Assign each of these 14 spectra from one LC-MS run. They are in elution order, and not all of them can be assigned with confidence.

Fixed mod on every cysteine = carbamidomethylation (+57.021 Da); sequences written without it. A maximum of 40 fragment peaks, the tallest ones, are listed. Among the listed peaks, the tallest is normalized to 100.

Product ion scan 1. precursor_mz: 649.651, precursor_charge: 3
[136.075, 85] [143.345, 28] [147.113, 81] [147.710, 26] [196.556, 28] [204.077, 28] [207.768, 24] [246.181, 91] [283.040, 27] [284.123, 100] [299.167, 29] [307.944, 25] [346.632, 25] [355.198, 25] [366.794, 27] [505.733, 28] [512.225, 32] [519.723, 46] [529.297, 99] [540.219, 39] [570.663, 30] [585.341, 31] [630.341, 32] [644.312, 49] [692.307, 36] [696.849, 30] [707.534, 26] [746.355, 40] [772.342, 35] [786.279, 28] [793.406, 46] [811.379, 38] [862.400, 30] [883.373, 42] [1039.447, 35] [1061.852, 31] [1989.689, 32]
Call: QGAYHPYTHVYTPADVK
Posterior probability: 90%
Alternatives: none found
Ions assigned:
[136.075, 85] [Y immonium] [143.345, 28] [n/a] [147.113, 81] [y(1)] [147.710, 26] [n/a] [196.556, 28] [n/a] [204.077, 28] [n/a] [207.768, 24] [n/a] [246.181, 91] [y(2)] [283.040, 27] [n/a] [284.123, 100] [internal PAD] [299.167, 29] [n/a] [307.944, 25] [n/a] [346.632, 25] [n/a] [355.198, 25] [n/a] [366.794, 27] [n/a] [505.733, 28] [n/a] [512.225, 32] [n/a] [519.723, 46] [b(9)-NH3^2+] [529.297, 99] [y(5)] [540.219, 39] [b(5)-NH3] [570.663, 30] [n/a] [585.341, 31] [n/a] [630.341, 32] [y(6)] [644.312, 49] [n/a] [692.307, 36] [n/a] [696.849, 30] [n/a] [707.534, 26] [n/a] [746.355, 40] [n/a] [772.342, 35] [n/a] [786.279, 28] [n/a] [793.406, 46] [y(7)] [811.379, 38] [n/a] [862.400, 30] [n/a] [883.373, 42] [n/a] [1039.447, 35] [n/a] [1061.852, 31] [n/a] [1989.689, 32] [n/a]

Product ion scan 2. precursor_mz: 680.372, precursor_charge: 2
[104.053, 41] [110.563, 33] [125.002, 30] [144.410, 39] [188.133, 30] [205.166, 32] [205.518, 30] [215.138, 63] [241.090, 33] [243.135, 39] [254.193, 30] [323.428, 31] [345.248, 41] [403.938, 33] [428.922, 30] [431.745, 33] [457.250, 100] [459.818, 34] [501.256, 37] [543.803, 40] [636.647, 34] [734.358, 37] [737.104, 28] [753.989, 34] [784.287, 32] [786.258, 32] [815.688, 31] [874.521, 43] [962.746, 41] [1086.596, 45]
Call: VSSPDTEVTVVVK
Posterior probability: 90%
Alternatives: none found
Ions assigned:
[104.053, 41] [n/a] [110.563, 33] [n/a] [125.002, 30] [n/a] [144.410, 39] [n/a] [188.133, 30] [n/a] [205.166, 32] [n/a] [205.518, 30] [n/a] [215.138, 63] [n/a] [241.090, 33] [n/a] [243.135, 39] [n/a] [254.193, 30] [n/a] [323.428, 31] [n/a] [345.248, 41] [y(3)] [403.938, 33] [n/a] [428.922, 30] [n/a] [431.745, 33] [n/a] [457.250, 100] [n/a] [459.818, 34] [n/a] [501.256, 37] [n/a] [543.803, 40] [y(10)^2+] [636.647, 34] [n/a] [734.358, 37] [n/a] [737.104, 28] [n/a] [753.989, 34] [n/a] [784.287, 32] [n/a] [786.258, 32] [n/a] [815.688, 31] [n/a] [874.521, 43] [y(8)] [962.746, 41] [n/a] [1086.596, 45] [y(10)]

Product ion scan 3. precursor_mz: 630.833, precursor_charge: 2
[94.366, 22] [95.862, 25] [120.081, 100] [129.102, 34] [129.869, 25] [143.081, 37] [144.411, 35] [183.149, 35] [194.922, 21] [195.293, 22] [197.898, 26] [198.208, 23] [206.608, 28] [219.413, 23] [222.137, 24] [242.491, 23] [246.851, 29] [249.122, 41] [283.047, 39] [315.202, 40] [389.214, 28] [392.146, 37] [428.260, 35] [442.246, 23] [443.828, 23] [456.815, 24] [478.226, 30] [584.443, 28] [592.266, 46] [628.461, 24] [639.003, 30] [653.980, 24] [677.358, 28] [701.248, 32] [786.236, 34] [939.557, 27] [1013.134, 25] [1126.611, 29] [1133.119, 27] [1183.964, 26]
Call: AAVDQVFTNPAK
Posterior probability: 90%
Alternatives: none found
Ions assigned:
[94.366, 22] [n/a] [95.862, 25] [n/a] [120.081, 100] [F immonium] [129.102, 34] [y(1)-H2O] [129.869, 25] [n/a] [143.081, 37] [b(2)] [144.411, 35] [n/a] [183.149, 35] [n/a] [194.922, 21] [n/a] [195.293, 22] [n/a] [197.898, 26] [n/a] [198.208, 23] [n/a] [206.608, 28] [n/a] [219.413, 23] [n/a] [222.137, 24] [n/a] [242.491, 23] [n/a] [246.851, 29] [n/a] [249.122, 41] [n/a] [283.047, 39] [n/a] [315.202, 40] [y(3)] [389.214, 28] [n/a] [392.146, 37] [n/a] [428.260, 35] [n/a] [442.246, 23] [n/a] [443.828, 23] [n/a] [456.815, 24] [n/a] [478.226, 30] [n/a] [584.443, 28] [n/a] [592.266, 46] [n/a] [628.461, 24] [n/a] [639.003, 30] [n/a] [653.980, 24] [n/a] [677.358, 28] [y(6)] [701.248, 32] [n/a] [786.236, 34] [n/a] [939.557, 27] [n/a] [1013.134, 25] [n/a] [1126.611, 29] [n/a] [1133.119, 27] [n/a] [1183.964, 26] [n/a]

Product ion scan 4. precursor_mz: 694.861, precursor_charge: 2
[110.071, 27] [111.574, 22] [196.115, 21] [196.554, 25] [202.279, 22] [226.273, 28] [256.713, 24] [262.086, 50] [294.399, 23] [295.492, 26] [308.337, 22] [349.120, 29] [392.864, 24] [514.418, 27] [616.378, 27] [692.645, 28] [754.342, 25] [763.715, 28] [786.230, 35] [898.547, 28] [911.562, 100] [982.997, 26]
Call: M[Oxidation]NSEPVVIVSAAR
Posterior probability: 90%
Alternatives: none found
Ions assigned:
[110.071, 27] [n/a] [111.574, 22] [n/a] [196.115, 21] [n/a] [196.554, 25] [n/a] [202.279, 22] [n/a] [226.273, 28] [n/a] [256.713, 24] [n/a] [262.086, 50] [b(2)] [294.399, 23] [n/a] [295.492, 26] [n/a] [308.337, 22] [n/a] [349.120, 29] [b(3)] [392.864, 24] [n/a] [514.418, 27] [n/a] [616.378, 27] [y(6)] [692.645, 28] [n/a] [754.342, 25] [n/a] [763.715, 28] [n/a] [786.230, 35] [n/a] [898.547, 28] [n/a] [911.562, 100] [y(9)] [982.997, 26] [n/a]

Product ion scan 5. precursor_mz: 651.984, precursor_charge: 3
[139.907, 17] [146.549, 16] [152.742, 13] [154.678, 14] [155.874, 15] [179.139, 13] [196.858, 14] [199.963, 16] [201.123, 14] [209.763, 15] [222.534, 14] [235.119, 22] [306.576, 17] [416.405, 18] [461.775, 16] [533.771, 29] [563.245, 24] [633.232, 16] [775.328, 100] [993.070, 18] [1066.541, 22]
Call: LKPHLM[Oxidation]SQDIPDDWDK
Posterior probability: 60%
Alternatives: none found
Ions assigned:
[139.907, 17] [n/a] [146.549, 16] [n/a] [152.742, 13] [n/a] [154.678, 14] [n/a] [155.874, 15] [n/a] [179.139, 13] [n/a] [196.858, 14] [n/a] [199.963, 16] [n/a] [201.123, 14] [n/a] [209.763, 15] [n/a] [222.534, 14] [n/a] [235.119, 22] [n/a] [306.576, 17] [n/a] [416.405, 18] [n/a] [461.775, 16] [n/a] [533.771, 29] [b(9)^2+] [563.245, 24] [y(4)] [633.232, 16] [n/a] [775.328, 100] [y(6)] [993.070, 18] [n/a] [1066.541, 22] [b(9)]

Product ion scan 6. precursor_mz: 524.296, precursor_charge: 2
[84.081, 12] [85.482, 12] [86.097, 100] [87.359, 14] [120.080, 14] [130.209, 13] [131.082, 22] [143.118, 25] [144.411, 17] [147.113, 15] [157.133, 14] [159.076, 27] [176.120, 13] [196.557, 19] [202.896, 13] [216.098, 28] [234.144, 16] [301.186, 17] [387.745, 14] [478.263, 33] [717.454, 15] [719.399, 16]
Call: SAGIIGAPFSK
Posterior probability: 99%
Alternatives: none found
Ions assigned:
[84.081, 12] [K-NH3 immonium] [85.482, 12] [n/a] [86.097, 100] [L/I immonium] [87.359, 14] [n/a] [120.080, 14] [F immonium] [130.209, 13] [n/a] [131.082, 22] [a(2)] [143.118, 25] [n/a] [144.411, 17] [n/a] [147.113, 15] [y(1)] [157.133, 14] [n/a] [159.076, 27] [b(2)] [176.120, 13] [n/a] [196.557, 19] [n/a] [202.896, 13] [n/a] [216.098, 28] [b(3)] [234.144, 16] [y(2)] [301.186, 17] [n/a] [387.745, 14] [n/a] [478.263, 33] [y(4)] [717.454, 15] [n/a] [719.399, 16] [y(7)]

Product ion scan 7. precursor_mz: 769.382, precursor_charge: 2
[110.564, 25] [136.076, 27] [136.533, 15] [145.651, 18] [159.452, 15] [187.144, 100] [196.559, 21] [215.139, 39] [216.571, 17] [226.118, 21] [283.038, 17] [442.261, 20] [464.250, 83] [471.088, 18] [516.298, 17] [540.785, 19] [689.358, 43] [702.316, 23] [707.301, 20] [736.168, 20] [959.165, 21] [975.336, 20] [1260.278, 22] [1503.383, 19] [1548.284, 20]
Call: TLLDDAGYPQPGYK
Posterior probability: 60%
Alternatives: none found
Ions assigned:
[110.564, 25] [n/a] [136.076, 27] [Y immonium] [136.533, 15] [n/a] [145.651, 18] [n/a] [159.452, 15] [n/a] [187.144, 100] [a(2)] [196.559, 21] [n/a] [215.139, 39] [b(2)] [216.571, 17] [n/a] [226.118, 21] [internal PQ] [283.038, 17] [n/a] [442.261, 20] [n/a] [464.250, 83] [y(4)] [471.088, 18] [n/a] [516.298, 17] [n/a] [540.785, 19] [n/a] [689.358, 43] [y(6)] [702.316, 23] [n/a] [707.301, 20] [n/a] [736.168, 20] [n/a] [959.165, 21] [n/a] [975.336, 20] [n/a] [1260.278, 22] [n/a] [1503.383, 19] [n/a] [1548.284, 20] [n/a]

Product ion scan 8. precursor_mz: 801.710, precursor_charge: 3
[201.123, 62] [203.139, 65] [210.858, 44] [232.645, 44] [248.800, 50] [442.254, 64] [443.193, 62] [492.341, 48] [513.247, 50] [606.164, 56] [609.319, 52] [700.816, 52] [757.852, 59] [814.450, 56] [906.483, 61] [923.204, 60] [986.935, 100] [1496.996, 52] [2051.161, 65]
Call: METVKPDTPEKEEDDIDIDAI
Posterior probability: 60%
Alternatives: none found
Ions assigned:
[201.123, 62] [n/a] [203.139, 65] [y(2)] [210.858, 44] [n/a] [232.645, 44] [n/a] [248.800, 50] [n/a] [442.254, 64] [n/a] [443.193, 62] [b(4)-H2O] [492.341, 48] [n/a] [513.247, 50] [n/a] [606.164, 56] [n/a] [609.319, 52] [n/a] [700.816, 52] [n/a] [757.852, 59] [b(13)^2+] [814.450, 56] [n/a] [906.483, 61] [n/a] [923.204, 60] [n/a] [986.935, 100] [b(17)^2+] [1496.996, 52] [n/a] [2051.161, 65] [n/a]

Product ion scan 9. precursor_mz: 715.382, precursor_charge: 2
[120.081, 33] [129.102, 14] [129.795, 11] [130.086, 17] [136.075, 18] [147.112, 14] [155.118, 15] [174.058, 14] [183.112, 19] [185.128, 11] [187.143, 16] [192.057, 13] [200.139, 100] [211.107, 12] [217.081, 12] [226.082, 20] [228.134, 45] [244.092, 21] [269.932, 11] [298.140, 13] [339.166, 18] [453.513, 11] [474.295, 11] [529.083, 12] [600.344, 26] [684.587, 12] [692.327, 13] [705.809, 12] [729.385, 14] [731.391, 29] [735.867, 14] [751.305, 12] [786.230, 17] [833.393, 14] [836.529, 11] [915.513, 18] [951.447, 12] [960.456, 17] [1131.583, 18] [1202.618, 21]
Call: NLSEAAIEQVVEK
Posterior probability: 90%
Alternatives: none found
Ions assigned:
[120.081, 33] [n/a] [129.102, 14] [y(1)-H2O] [129.795, 11] [n/a] [130.086, 17] [y(1)-NH3] [136.075, 18] [n/a] [147.112, 14] [y(1)] [155.118, 15] [n/a] [174.058, 14] [n/a] [183.112, 19] [n/a] [185.128, 11] [n/a] [187.143, 16] [n/a] [192.057, 13] [n/a] [200.139, 100] [a(2)] [211.107, 12] [b(2)-NH3] [217.081, 12] [n/a] [226.082, 20] [n/a] [228.134, 45] [b(2)] [244.092, 21] [n/a] [269.932, 11] [n/a] [298.140, 13] [b(3)-NH3] [339.166, 18] [n/a] [453.513, 11] [n/a] [474.295, 11] [y(4)] [529.083, 12] [n/a] [600.344, 26] [n/a] [684.587, 12] [n/a] [692.327, 13] [n/a] [705.809, 12] [n/a] [729.385, 14] [n/a] [731.391, 29] [y(6)] [735.867, 14] [n/a] [751.305, 12] [n/a] [786.230, 17] [n/a] [833.393, 14] [n/a] [836.529, 11] [n/a] [915.513, 18] [y(8)] [951.447, 12] [n/a] [960.456, 17] [n/a] [1131.583, 18] [n/a] [1202.618, 21] [y(11)]

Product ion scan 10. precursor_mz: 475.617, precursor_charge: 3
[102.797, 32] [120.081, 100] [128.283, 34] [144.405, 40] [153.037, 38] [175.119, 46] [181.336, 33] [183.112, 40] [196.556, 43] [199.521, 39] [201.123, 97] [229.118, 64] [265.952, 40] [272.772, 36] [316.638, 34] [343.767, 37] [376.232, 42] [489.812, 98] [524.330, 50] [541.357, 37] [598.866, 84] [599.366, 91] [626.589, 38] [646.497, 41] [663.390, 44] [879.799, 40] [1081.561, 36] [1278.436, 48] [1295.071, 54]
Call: VEFAPLNIPLRR
Posterior probability: 90%
Alternatives: none found
Ions assigned:
[102.797, 32] [n/a] [120.081, 100] [F immonium] [128.283, 34] [n/a] [144.405, 40] [n/a] [153.037, 38] [n/a] [175.119, 46] [y(1)] [181.336, 33] [n/a] [183.112, 40] [n/a] [196.556, 43] [n/a] [199.521, 39] [n/a] [201.123, 97] [a(2)] [229.118, 64] [b(2)] [265.952, 40] [n/a] [272.772, 36] [n/a] [316.638, 34] [n/a] [343.767, 37] [n/a] [376.232, 42] [y(6)-NH3^2+] [489.812, 98] [y(8)^2+] [524.330, 50] [y(4)-NH3] [541.357, 37] [y(4)] [598.866, 84] [y(10)^2+] [599.366, 91] [y(10)^2+ isotope] [626.589, 38] [n/a] [646.497, 41] [n/a] [663.390, 44] [y(11)^2+] [879.799, 40] [n/a] [1081.561, 36] [n/a] [1278.436, 48] [n/a] [1295.071, 54] [n/a]

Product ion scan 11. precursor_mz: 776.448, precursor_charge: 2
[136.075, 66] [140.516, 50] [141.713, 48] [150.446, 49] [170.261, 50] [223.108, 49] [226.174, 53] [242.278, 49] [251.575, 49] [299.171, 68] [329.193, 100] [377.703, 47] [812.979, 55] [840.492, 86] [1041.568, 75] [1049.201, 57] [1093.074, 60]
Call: LQGVLNSSPLTLPGR
Posterior probability: 90%
Alternatives: none found
Ions assigned:
[136.075, 66] [n/a] [140.516, 50] [n/a] [141.713, 48] [n/a] [150.446, 49] [n/a] [170.261, 50] [n/a] [223.108, 49] [n/a] [226.174, 53] [n/a] [242.278, 49] [n/a] [251.575, 49] [n/a] [299.171, 68] [b(3)] [329.193, 100] [y(3)] [377.703, 47] [n/a] [812.979, 55] [n/a] [840.492, 86] [y(8)] [1041.568, 75] [y(10)] [1049.201, 57] [n/a] [1093.074, 60] [n/a]

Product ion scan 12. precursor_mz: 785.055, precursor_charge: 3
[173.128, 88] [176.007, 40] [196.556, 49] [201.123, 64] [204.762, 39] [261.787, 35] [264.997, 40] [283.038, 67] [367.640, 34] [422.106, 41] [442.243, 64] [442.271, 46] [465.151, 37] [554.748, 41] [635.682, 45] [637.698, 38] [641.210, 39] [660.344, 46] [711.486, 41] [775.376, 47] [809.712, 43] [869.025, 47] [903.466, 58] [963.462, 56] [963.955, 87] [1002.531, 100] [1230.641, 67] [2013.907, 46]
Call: VTVQGSEMGAYEVVKDDAWLR
Posterior probability: 90%
Alternatives: none found
Ions assigned:
[173.128, 88] [a(2)] [176.007, 40] [n/a] [196.556, 49] [n/a] [201.123, 64] [b(2)] [204.762, 39] [n/a] [261.787, 35] [n/a] [264.997, 40] [n/a] [283.038, 67] [n/a] [367.640, 34] [n/a] [422.106, 41] [n/a] [442.243, 64] [n/a] [442.271, 46] [n/a] [465.151, 37] [n/a] [554.748, 41] [n/a] [635.682, 45] [n/a] [637.698, 38] [n/a] [641.210, 39] [n/a] [660.344, 46] [y(5)] [711.486, 41] [n/a] [775.376, 47] [y(6)] [809.712, 43] [n/a] [869.025, 47] [n/a] [903.466, 58] [y(7)] [963.462, 56] [y(17)^2+] [963.955, 87] [y(17)^2+ isotope] [1002.531, 100] [y(8)] [1230.641, 67] [y(10)] [2013.907, 46] [n/a]

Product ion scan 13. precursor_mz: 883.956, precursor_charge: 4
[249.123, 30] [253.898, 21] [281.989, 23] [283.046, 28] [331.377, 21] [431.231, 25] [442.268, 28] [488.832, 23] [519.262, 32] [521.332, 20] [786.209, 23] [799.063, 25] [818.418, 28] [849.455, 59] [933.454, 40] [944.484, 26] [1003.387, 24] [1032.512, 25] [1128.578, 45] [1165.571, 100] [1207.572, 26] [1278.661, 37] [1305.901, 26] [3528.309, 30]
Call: HVTVIGGGQMGAGIAQVAASTGHSVTLVDTNDDILK
Posterior probability: 60%
Alternatives: none found
Ions assigned:
[249.123, 30] [n/a] [253.898, 21] [n/a] [281.989, 23] [n/a] [283.046, 28] [n/a] [331.377, 21] [n/a] [431.231, 25] [n/a] [442.268, 28] [n/a] [488.832, 23] [n/a] [519.262, 32] [b(11)^2+] [521.332, 20] [n/a] [786.209, 23] [n/a] [799.063, 25] [n/a] [818.418, 28] [y(7)] [849.455, 59] [b(9)] [933.454, 40] [y(8)] [944.484, 26] [n/a] [1003.387, 24] [n/a] [1032.512, 25] [y(9)] [1128.578, 45] [y(10)-NH3] [1165.571, 100] [b(13)] [1207.572, 26] [n/a] [1278.661, 37] [b(14)] [1305.901, 26] [n/a] [3528.309, 30] [n/a]

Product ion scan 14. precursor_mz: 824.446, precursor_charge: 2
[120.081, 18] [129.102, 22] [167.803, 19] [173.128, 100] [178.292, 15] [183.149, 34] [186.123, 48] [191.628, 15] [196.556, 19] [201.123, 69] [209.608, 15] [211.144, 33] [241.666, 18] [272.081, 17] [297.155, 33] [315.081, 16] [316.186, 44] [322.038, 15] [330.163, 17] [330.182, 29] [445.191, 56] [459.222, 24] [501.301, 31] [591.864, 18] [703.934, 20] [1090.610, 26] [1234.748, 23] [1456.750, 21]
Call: SLEDIFTVLEGKPIS
Posterior probability: 90%
Alternatives: none found
Ions assigned:
[120.081, 18] [F immonium] [129.102, 22] [n/a] [167.803, 19] [n/a] [173.128, 100] [a(2)] [178.292, 15] [n/a] [183.149, 34] [internal PI-CO] [186.123, 48] [internal GK] [191.628, 15] [n/a] [196.556, 19] [n/a] [201.123, 69] [b(2)] [209.608, 15] [n/a] [211.144, 33] [internal PI] [241.666, 18] [n/a] [272.081, 17] [n/a] [297.155, 33] [n/a] [315.081, 16] [n/a] [316.186, 44] [y(3)] [322.038, 15] [n/a] [330.163, 17] [b(3)] [330.182, 29] [n/a] [445.191, 56] [b(4)] [459.222, 24] [n/a] [501.301, 31] [y(5)] [591.864, 18] [n/a] [703.934, 20] [n/a] [1090.610, 26] [y(10)] [1234.748, 23] [n/a] [1456.750, 21] [n/a]

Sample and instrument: Organism of origin: Sparus aurata. The sample: material: liver; trial: overcrowding; time: 54 days. Proteins were digested with trypsin. Acquired on Q Exactive.